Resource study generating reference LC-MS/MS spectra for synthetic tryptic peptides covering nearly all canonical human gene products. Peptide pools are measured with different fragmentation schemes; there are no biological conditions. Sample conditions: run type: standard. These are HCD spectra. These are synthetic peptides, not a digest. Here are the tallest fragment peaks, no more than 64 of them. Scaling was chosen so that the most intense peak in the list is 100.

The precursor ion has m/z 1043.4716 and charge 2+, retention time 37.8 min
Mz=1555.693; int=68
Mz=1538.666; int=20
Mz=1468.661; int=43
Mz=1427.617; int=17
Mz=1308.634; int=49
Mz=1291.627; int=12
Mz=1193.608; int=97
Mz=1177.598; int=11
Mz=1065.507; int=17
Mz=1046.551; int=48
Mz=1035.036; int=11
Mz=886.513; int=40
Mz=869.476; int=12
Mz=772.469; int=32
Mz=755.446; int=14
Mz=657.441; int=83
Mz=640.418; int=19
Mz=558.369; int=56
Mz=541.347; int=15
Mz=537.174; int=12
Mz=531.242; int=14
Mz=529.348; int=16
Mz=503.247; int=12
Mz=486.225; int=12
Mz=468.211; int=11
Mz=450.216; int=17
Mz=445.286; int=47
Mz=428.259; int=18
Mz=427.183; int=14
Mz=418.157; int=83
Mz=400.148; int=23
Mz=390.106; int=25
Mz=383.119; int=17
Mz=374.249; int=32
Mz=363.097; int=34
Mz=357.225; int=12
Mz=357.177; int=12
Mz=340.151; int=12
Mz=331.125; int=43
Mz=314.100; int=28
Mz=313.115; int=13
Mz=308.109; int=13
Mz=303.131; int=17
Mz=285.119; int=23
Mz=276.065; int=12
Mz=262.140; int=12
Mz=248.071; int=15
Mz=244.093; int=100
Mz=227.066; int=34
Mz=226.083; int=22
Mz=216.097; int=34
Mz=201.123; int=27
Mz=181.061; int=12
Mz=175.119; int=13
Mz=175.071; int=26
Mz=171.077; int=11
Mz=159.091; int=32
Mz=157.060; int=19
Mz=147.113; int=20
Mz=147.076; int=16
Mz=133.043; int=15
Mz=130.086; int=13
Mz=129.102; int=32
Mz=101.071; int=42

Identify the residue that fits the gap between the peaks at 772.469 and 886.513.
The residue mass of asparagine (N) is 114.043, which matches the gap of 114.044.

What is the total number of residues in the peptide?
18 residues long.

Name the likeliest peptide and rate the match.
SSQDLSC[+57.0215]DFC[+57.0215]NDVLARAK
Confidence: 99%
Lower-ranked matches: n/a

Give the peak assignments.
int. QD = 244.093; y10 = 1193.608; y6 = 657.441; b4 = 418.157; y13 = 1555.693; y5 = 558.369; y11 = 1308.634; y9 = 1046.551; y4 = 445.286; y12 = 1468.661; int. SQD = 331.125; imm Q = 101.071; y8 = 886.513; int. SQ = 216.097; int. SC[+57.0215]D = 363.097; y1-H2O = 129.102; y3 = 374.249; y7 = 772.469; y2-NH3 = 201.123; b2 = 175.071; int. C[+57.0215]ND = 390.106; b4-H2O = 400.148; b3-H2O = 285.119; y1 = 147.113; y13-NH3 = 1538.666; b2-H2O = 157.060; y6-NH3 = 640.418; y4-NH3 = 428.259; b3 = 303.131; a2 = 147.076; y5-NH3 = 541.347; imm C(cam) = 133.043; int. SC[+57.0215] = 248.071; y7-NH3 = 755.446; b5 = 531.242; int. SQD-H2O = 313.115; int. FC[+57.0215] = 308.109; y1-NH3 = 130.086; int. DFC[+57.0215]N = 537.174; int. QDL = 357.177; y11-NH3 = 1291.627; int. C[+57.0215]D = 276.065; y3-NH3 = 357.225; y8-NH3 = 869.476; a5 = 503.247

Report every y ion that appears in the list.
y1, y3, y4, y5, y6, y7, y8, y9, y10, y11, y12 and y13.

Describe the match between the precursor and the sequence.
Compared with the calculated m/z (1043.4700), the error amounts to +1.5 ppm.

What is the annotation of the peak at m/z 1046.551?
m/z 1046.551: y9, the last 9 residues (CNDVLARAK), charge 1+.